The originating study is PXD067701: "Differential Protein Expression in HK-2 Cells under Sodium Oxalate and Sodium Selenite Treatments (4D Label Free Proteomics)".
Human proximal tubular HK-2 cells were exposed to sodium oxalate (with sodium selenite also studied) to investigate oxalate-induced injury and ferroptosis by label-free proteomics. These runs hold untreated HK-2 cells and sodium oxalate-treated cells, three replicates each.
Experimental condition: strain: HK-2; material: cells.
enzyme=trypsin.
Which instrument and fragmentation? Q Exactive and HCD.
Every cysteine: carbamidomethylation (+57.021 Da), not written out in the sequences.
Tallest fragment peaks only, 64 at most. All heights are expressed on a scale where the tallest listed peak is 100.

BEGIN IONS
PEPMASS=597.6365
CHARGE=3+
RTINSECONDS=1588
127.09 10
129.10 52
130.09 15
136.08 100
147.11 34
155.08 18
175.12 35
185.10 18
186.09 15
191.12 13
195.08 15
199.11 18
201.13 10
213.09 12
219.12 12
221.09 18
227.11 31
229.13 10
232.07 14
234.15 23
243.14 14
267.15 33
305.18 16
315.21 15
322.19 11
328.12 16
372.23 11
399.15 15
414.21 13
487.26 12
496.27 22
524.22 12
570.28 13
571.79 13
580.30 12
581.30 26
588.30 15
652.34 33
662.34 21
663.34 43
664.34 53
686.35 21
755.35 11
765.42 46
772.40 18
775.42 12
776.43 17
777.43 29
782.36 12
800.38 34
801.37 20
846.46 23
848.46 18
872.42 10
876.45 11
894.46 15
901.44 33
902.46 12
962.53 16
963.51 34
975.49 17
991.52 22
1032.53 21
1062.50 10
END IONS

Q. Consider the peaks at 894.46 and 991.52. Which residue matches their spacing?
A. The match is proline (P): gap 97.06, residue mass 97.05.

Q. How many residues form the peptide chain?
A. 16 residues long.

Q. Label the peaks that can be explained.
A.
y1 +K: 147.11
y3 +SA: 305.18
y5 +FE: 581.30
y6 +A: 652.34
y7 +L: 765.42
y8 +E: 894.46
y9 +P: 991.52
y9²⁺: 496.27
b3 +LYH: 414.21
b7: 800.38
b10²⁺ +PEL: 570.28
y1-H2O: 129.10
y1-NH3: 130.09
y2-NH3: 201.13
y8-H2O: 876.45
y9-H2O²⁺: 487.26
b7-H2O: 782.36
immonium Y: 136.08

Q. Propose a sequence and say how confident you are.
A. LYHGNTNPELAFESAK (prob. 99%)